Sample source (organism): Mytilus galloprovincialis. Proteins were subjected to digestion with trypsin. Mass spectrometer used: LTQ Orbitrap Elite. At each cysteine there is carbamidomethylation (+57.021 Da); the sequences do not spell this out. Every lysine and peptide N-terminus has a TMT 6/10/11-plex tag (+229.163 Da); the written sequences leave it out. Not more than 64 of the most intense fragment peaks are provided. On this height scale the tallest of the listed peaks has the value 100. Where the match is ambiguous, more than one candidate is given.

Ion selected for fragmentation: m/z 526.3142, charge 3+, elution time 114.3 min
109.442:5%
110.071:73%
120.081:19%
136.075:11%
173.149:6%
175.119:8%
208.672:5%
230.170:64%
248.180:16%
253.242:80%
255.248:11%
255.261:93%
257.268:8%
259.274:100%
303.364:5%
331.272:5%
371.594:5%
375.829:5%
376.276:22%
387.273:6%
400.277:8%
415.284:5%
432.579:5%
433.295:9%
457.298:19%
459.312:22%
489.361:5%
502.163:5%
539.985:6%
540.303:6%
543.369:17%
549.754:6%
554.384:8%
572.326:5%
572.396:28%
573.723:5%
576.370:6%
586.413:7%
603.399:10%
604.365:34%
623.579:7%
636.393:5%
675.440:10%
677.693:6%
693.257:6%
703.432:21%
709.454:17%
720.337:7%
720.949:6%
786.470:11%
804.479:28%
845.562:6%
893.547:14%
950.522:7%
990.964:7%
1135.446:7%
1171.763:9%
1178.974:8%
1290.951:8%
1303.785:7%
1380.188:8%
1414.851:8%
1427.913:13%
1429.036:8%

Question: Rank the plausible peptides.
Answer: VAGFVTHLM[+15.9949]K
Reliability: high, 99%

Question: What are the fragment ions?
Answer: {"110.071": "immonium H", "120.081": "immonium F", "230.170": "intact tag", "376.276": "y1", "400.277": "b2", "457.298": "b3", "459.312": "y2-CH4SO", "572.396": "y3-CH4SO", "576.370": "a4", "604.365": "b4", "636.393": "y3", "675.440": "a5", "703.432": "b5", "709.454": "y4-CH4SO", "786.470": "b6-H2O", "804.479": "b6"}

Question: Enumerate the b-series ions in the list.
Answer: b2, b3, b4, b5 and b6.